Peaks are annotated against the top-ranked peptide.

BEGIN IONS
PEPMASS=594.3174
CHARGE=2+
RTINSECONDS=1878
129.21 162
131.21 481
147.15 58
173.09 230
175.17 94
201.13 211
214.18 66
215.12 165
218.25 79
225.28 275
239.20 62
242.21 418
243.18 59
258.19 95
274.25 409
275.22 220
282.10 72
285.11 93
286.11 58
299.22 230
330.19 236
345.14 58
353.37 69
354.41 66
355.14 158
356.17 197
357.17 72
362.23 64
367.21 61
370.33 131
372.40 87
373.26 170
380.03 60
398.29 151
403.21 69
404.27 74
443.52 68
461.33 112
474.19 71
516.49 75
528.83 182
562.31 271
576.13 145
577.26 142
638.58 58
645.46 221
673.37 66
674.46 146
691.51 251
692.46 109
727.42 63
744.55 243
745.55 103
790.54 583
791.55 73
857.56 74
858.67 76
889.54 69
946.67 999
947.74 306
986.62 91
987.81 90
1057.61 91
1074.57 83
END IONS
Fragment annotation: 147.15 [y1], 218.25 [y2], 404.27 [y4], 461.33 [y5], 562.31 [y6], 691.51 [y7], 790.54 [y8], 889.54 [y9], 946.67 [y10], 1074.57 [y11], 242.21 [b2], 299.22 [b3], 398.29 [b4], 727.42 [b7], 129.21 [y1-H2O], 201.13 [y2-NH3], 330.19 [y3-NH3], 673.37 [y7-H2O], 1057.61 [y11-NH3], 528.83 [y11-H2O++], 225.28 [b2-NH3], 282.10 [b3-NH3], 214.18 [a2], 370.33 [a4], 692.46 [y7 M+1], 791.55 [y8 M+1], 947.74 [y10 M+1]
Sequence: LQGVVETGGEAK (99%)
Monoisotopic mass: 1186.6194 Da
Share of listed intensity explained: 54%
Cleavages seen: 10 of 11
Source protein: Uncharacterized protein (DR_1391, Q9RUJ5)
Protein positions: 54-65
Neutral mass: 1186.620 Da

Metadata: Protein cleavage by trypsin. Method used for fragmentation: HCD. Expect fragment mass errors of up to 0.5 m/z.